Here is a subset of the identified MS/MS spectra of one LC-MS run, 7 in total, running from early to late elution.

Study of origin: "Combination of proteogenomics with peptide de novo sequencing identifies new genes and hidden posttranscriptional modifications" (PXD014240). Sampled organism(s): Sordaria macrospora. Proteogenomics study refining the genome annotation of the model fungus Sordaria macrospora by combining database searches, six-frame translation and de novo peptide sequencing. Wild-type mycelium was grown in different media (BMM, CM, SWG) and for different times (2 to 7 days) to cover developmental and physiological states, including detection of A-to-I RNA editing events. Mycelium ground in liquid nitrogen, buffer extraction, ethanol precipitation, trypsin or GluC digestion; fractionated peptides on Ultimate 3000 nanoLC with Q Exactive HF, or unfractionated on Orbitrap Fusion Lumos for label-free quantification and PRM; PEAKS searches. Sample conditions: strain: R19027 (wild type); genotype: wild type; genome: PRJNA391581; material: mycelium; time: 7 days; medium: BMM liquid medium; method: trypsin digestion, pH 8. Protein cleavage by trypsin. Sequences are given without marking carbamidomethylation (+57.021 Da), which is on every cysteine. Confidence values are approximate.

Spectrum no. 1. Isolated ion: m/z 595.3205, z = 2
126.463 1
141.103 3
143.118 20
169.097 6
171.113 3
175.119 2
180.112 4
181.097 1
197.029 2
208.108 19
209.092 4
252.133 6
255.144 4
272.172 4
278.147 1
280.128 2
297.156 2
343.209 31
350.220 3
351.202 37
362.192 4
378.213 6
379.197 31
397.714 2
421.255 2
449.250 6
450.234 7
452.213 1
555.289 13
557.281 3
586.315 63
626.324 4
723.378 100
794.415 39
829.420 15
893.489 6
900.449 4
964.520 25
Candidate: QPAVAPAPDAPR (confident)
Modifications: none
Chemical formula: C52H84N16O16
Explained intensity: 87%
Annotation: 175.119 [y1] | 272.172 [y2] | 343.209 [y3] | 555.289 [y5] | 626.324 [y6] | 723.378 [y7] | 362.192 [y7 2+] | 794.415 [y8] | 397.714 [y8 2+] | 893.489 [y9] | 964.520 [y10] | 297.156 [b3] | 255.144 [y2-NH3] | 208.108 [b2-H2O] | 209.092 [b2-NH3] | 280.128 [b3-NH3] | 378.213 [b4-H2O] | 379.197 [b4-NH3] | 449.250 [b5-H2O] | 450.234 [b5-NH3] | 829.420 [b9-H2O] | 586.315 [parent-H2O 2+] | 141.103 [internal PA-CO] | 143.118 [internal AV-CO] | 169.097 [internal PA] | 171.113 [internal AV] | 452.213 [internal PAPDA]

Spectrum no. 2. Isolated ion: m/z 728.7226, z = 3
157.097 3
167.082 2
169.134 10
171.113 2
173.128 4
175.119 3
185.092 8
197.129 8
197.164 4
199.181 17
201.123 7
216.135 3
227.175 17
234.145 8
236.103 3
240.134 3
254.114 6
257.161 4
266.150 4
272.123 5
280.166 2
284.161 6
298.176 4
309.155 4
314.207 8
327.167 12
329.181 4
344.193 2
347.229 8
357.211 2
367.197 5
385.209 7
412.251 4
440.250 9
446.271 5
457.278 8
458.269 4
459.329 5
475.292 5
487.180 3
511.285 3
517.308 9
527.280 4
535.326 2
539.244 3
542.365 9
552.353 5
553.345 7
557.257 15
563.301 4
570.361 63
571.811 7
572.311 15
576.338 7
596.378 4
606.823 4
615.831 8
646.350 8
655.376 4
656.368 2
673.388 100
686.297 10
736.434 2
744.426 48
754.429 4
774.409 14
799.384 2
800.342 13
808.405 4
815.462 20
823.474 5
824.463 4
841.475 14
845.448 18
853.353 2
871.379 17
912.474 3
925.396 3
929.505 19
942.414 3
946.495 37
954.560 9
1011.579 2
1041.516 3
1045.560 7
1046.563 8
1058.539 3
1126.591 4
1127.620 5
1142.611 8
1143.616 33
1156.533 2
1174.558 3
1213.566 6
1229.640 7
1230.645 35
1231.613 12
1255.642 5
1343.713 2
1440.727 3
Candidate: KQSLIPSSLGDENAAPTQLSK (confident)
Modifications: none
Chemical formula: C93H158N26O34
Explained intensity: 52%
Annotation: 234.145 [y2] | 347.229 [y3] | 475.292 [y4] | 576.338 [y5] | 673.388 [y6] | 744.426 [y7] | 815.462 [y8] | 929.505 [y9] | 1058.539 [y10] | 257.161 [b2] | 344.193 [b3] | 457.278 [b4] | 570.361 [b5] | 841.475 [b8] | 954.560 [b9] | 1011.579 [b10] | 1255.642 [b12] | 1440.727 [b14] | 216.135 [y2-H2O] | 655.376 [y6-H2O] | 656.368 [y6-NH3] | 912.474 [y9-NH3] | 1041.516 [y10-NH3] | 1213.566 [y12-NH3] | 799.384 [y16-NH3 2+] | 240.134 [b2-NH3] | 327.167 [b3-NH3] | 440.250 [b4-NH3] | 552.353 [b5-H2O] | 736.434 [b7-H2O] | 823.474 [b8-H2O] | 542.365 [a5] | 157.097 [internal PS-CO] | 167.082 [internal PS-H2O] | 171.113 [internal LG] | 173.128 [internal SL-CO] | 185.092 [internal PS] | 201.123 [internal SL] | 254.114 [internal PSS-H2O] | 272.123 [internal PSS] | 280.166 [internal IPS-H2O] | 298.176 [internal IPS] | 329.181 [internal QSL] | 385.209 [internal IPSS] | 527.280 [internal PTQLS] | 557.257 [internal PSSLGD]
Probable co-eluting peptide: ILSPVTAQEAGTIR (2+), giving 175.119 [y1] | 227.175 [b2] | 314.207 [b3] | 446.271 [y4] | 517.308 [y5] | 646.350 [y6] | 774.409 [y7] | 845.448 [y8] | 946.495 [y9] | 1045.560 [y10] | 1142.611 [y11] | 1229.640 [y12]

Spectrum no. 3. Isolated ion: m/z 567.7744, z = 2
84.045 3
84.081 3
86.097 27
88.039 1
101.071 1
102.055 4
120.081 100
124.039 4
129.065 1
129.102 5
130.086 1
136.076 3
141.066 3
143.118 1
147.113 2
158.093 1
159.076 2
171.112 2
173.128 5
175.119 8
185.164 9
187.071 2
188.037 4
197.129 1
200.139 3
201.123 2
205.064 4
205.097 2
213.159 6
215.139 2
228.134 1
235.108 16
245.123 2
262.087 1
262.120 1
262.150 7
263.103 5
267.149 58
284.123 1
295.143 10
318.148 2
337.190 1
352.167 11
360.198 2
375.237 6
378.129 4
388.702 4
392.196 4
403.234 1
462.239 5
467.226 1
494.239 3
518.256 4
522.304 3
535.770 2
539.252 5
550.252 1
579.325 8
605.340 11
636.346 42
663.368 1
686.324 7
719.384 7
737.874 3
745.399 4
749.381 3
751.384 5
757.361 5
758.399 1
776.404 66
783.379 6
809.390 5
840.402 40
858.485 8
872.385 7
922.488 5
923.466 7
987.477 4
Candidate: FFGM[Oxidation]GGFLSR (confident)
Modifications: oxidation on M4
Chemical formula: C53H75N13O13S
Explained intensity: 71%
Annotation: 175.119 [y1] | 262.150 [y2] | 375.237 [y3] | 522.304 [y4] | 579.325 [y5] | 636.346 [y6] | 783.379 [y7] | 392.196 [y7 2+] | 840.402 [y8] | 987.477 [y9] | 494.239 [y9 2+] | 295.143 [b2] | 352.167 [b3] | 158.093 [y1-NH3] | 245.123 [y2-NH3] | 719.384 [y7-CH4SO] | 360.198 [y7-CH4SO 2+] | 776.404 [y8-CH4SO] | 923.466 [y9-CH4SO] | 462.239 [y9-CH4SO 2+] | 267.149 [a2] | 173.128 [internal LS-CO] | 201.123 [internal LS] | 205.064 [internal GM[Oxidation]] | 205.097 [internal FG] | 262.087 [internal GM[Oxidation]G] | 262.120 [internal GGF] | 86.097 [L/I immonium] | 120.081 [F immonium]

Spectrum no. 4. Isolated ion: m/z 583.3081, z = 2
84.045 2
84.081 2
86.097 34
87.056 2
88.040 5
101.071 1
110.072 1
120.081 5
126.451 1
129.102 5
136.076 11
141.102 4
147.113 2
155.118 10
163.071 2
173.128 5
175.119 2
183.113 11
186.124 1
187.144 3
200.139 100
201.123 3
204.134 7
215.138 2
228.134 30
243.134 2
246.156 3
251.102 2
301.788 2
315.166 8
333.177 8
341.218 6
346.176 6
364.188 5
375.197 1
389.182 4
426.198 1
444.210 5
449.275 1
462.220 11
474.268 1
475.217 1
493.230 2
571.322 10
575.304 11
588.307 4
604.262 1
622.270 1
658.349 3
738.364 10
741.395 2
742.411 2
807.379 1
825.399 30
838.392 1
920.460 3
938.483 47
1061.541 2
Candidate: NILSYIEEGK (confident)
Modifications: none
Chemical formula: C52H84N12O18
Explained intensity: 83%
Annotation: 147.113 [y1] | 204.134 [y2] | 333.177 [y3] | 462.220 [y4] | 575.304 [y5] | 738.364 [y6] | 825.399 [y7] | 938.483 [y8] | 228.134 [b2] | 341.218 [b3] | 129.102 [y1-H2O] | 186.124 [y2-H2O] | 315.166 [y3-H2O] | 444.210 [y4-H2O] | 87.056 [a1] | 200.139 [a2] | 173.128 [internal LS-CO] | 183.113 [internal LS-H2O] | 201.123 [internal LS] | 215.138 [internal IE-CO] | 243.134 [internal IE] | 251.102 [internal SY] | 346.176 [internal LSY-H2O] | 364.188 [internal LSY] | 493.230 [internal SYIE] | 84.045 [E-H2O immonium] | 84.081 [K-NH3 immonium] | 86.097 [L/I immonium] | 136.076 [Y immonium]
Probable co-eluting peptide: FPFHLVYGQSPVEAR (3+), giving 175.119 [y1] | 246.156 [y2] | 375.197 [y3] | 474.268 [y4] | 571.322 [y5] | 658.349 [y6]

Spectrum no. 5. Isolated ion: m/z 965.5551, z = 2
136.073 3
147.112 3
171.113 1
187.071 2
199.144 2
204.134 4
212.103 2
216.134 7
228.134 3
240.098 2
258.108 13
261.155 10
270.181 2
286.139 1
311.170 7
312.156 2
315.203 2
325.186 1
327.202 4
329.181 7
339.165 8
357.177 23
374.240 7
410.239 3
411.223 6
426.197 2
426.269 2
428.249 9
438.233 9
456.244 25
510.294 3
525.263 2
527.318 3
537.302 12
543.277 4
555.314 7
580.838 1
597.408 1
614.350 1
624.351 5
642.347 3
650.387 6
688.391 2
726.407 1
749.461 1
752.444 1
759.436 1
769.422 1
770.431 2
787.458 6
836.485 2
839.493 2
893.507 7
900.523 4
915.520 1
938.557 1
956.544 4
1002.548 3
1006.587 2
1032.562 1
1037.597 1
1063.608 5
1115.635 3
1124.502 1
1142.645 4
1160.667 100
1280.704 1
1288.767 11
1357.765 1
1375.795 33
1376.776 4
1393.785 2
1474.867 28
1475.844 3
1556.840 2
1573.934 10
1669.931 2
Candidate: EGAVVVSKPGIGSVLYLGGK (confident)
Modifications: none
Chemical formula: C88H148N22O26
Explained intensity: 85%
Annotation: 147.112 [y1] | 204.134 [y2] | 261.155 [y3] | 374.240 [y4] | 537.302 [y5] | 650.387 [y6] | 749.461 [y7] | 836.485 [y8] | 893.507 [y9] | 1006.587 [y10] | 1063.608 [y11] | 1160.667 [y12] | 580.838 [y12 2+] | 1288.767 [y13] | 1375.795 [y14] | 688.391 [y14 2+] | 1474.867 [y15] | 1573.934 [y16] | 187.071 [b2] | 258.108 [b3] | 357.177 [b4] | 456.244 [b5] | 555.314 [b6] | 642.347 [b7] | 770.431 [b8] | 1037.597 [b11] | 1280.704 [b14] | 1669.931 [b17] | 1142.645 [y12-H2O] | 1357.765 [y14-H2O] | 240.098 [b3-H2O] | 339.165 [b4-H2O] | 438.233 [b5-H2O] | 510.294 [b11-H2O 2+] | 1376.776 [b15-NH3] | 329.181 [a4] | 428.249 [a5] | 527.318 [a6] | 614.350 [a7] | 956.544 [parent-H2O 2+] | 171.113 [internal AV] | 199.144 [internal VV] | 216.134 [internal SK] | 228.134 [internal GAV] | 270.181 [internal AVV] | 315.203 [internal VSK] | 325.186 [internal PGIG] | 327.202 [internal GAVV] | 136.073 [Y immonium]

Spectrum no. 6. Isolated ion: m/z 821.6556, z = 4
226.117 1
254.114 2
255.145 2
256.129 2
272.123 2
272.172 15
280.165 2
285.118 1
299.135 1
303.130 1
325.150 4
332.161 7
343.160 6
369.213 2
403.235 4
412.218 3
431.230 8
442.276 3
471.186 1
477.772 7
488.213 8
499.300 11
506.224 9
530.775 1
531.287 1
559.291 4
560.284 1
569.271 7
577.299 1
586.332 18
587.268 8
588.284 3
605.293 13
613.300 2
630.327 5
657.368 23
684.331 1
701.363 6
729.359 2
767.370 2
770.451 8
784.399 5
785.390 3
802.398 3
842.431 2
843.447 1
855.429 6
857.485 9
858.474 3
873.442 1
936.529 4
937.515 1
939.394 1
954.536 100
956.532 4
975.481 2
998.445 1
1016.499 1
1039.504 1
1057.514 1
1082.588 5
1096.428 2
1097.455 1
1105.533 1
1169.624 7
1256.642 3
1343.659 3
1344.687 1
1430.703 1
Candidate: SSPAYVPSNLFAATATTSSSSSSQPSLASGGIPR (confident)
Modifications: none
Chemical formula: C140H223N39O52
Explained intensity: 79%
Annotation: 272.172 [y2] | 442.276 [y4] | 499.300 [y5] | 586.332 [y6] | 657.368 [y7] | 770.451 [y8] | 857.485 [y9] | 954.536 [y10] | 477.772 [y10 2+] | 1082.588 [y11] | 1169.624 [y12] | 1256.642 [y13] | 1430.703 [y15] | 272.123 [b3] | 343.160 [b4] | 506.224 [b5] | 605.293 [b6] | 1016.499 [b10] | 255.145 [y2-NH3] | 936.529 [y10-H2O] | 937.515 [y10-NH3] | 254.114 [b3-H2O] | 325.150 [b4-H2O] | 488.213 [b5-H2O] | 684.331 [b7-H2O] | 577.299 [a6] | 226.117 [internal QP] | 256.129 [internal SPA] | 285.118 [internal SSQ-H2O] | 299.135 [internal PSN] | 303.130 [internal SSQ] | 332.161 [internal PAY] | 369.213 [internal PSLA] | 403.235 [internal LFAA] | 412.218 [internal PSNL] | 431.230 [internal PAYV] | 559.291 [internal PSNLF] | 630.327 [internal PSNLFA]

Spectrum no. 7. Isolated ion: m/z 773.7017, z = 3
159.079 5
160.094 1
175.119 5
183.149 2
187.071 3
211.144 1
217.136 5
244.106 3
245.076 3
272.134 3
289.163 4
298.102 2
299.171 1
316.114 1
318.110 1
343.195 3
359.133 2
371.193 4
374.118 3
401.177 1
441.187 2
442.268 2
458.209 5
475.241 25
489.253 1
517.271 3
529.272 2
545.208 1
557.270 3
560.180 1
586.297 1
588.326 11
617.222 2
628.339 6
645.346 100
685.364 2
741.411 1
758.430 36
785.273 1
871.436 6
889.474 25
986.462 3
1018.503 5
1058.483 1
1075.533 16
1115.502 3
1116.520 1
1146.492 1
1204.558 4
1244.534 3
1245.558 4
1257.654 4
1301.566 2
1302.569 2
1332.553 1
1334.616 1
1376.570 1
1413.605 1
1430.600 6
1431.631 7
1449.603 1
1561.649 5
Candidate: VKDVWGWDEEGEMIGIWNR (confident)
Modifications: none
Chemical formula: C105H151N27O31S
Explained intensity: 87%
Annotation: 175.119 [y1] | 289.163 [y2] | 475.241 [y3] | 588.326 [y4] | 645.346 [y5] | 758.430 [y6] | 889.474 [y7] | 1018.503 [y8] | 1075.533 [y9] | 1204.558 [y10] | 343.195 [b3] | 442.268 [b4] | 628.339 [b5] | 685.364 [b6] | 871.436 [b7] | 986.462 [b8] | 1115.502 [b9] | 1244.534 [b10] | 1301.566 [b11] | 1430.600 [b12] | 1561.649 [b13] | 272.134 [y2-NH3] | 458.209 [y3-NH3] | 741.411 [y6-NH3] | 1058.483 [y9-NH3] | 529.272 [y9-H2O 2+] | 1431.631 [y12-NH3] | 211.144 [b2-NH3] | 1413.605 [b12-NH3] | 187.071 [internal EG] | 244.106 [internal WG] | 245.076 [internal DE] | 298.102 [internal EEG-H2O] | 316.114 [internal EEG] | 318.110 [internal GEM] | 359.133 [internal GWD] | 374.118 [internal DEE] | 401.177 [internal DVW] | 545.208 [internal WGWD] | 1302.569 [b11 iso1]